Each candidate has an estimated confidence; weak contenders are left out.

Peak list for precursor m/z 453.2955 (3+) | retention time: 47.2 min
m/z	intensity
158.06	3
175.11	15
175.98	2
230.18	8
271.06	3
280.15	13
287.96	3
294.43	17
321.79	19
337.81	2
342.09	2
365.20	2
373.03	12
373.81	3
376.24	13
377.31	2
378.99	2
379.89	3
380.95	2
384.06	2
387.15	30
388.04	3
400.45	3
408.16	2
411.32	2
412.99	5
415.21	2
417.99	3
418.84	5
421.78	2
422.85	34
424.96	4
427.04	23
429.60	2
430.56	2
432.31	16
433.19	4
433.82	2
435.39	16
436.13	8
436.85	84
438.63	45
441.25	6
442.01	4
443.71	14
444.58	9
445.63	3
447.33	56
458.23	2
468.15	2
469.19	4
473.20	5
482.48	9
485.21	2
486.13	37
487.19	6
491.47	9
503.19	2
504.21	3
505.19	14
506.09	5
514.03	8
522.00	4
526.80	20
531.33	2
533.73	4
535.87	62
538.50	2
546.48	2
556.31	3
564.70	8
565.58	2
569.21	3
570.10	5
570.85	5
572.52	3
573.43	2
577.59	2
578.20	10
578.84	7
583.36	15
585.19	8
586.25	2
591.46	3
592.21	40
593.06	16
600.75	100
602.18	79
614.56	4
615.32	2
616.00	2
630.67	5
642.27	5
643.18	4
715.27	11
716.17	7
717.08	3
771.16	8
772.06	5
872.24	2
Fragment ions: 175.11 = y1, 486.13 = y4, 585.19 = y5, 294.43 = b1^2+, 387.15 = b2^2+, 436.85 = b3^2+, 535.87 = b5^2+, 592.21 = b6^2+, 526.80 = b5-H2O^2+, 583.36 = b6-H2O^2+, 447.33 = precursor-H2O^3+, 487.19 = y4 13C, 586.25 = y5 13C
Rank 1: [TMT6plex]-K[TMT6plex]WVPTLR
ID confidence: 0.99
Also possible: none found
PTMs: a TMT 6/10/11-plex tag on the N-terminus and a TMT 6/10/11-plex tag on K1
Calculated monoisotopic mass: 1356.8647 Da
Cleavages seen: 5 of 6
Source protein: SWI/SNF-related matrix-associated actin-dependent regulator of chromatin subfamily A member 5 (Smarca5, Q91ZW3)
Protein positions: 249-255
Stretches of unproven order: P4-T5

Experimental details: The sample originates from Mus musculus. Proteins were cut into peptides with trypsin. Note that fragmentation was by CID. MS2 resolution: low (0.5 m/z tolerance).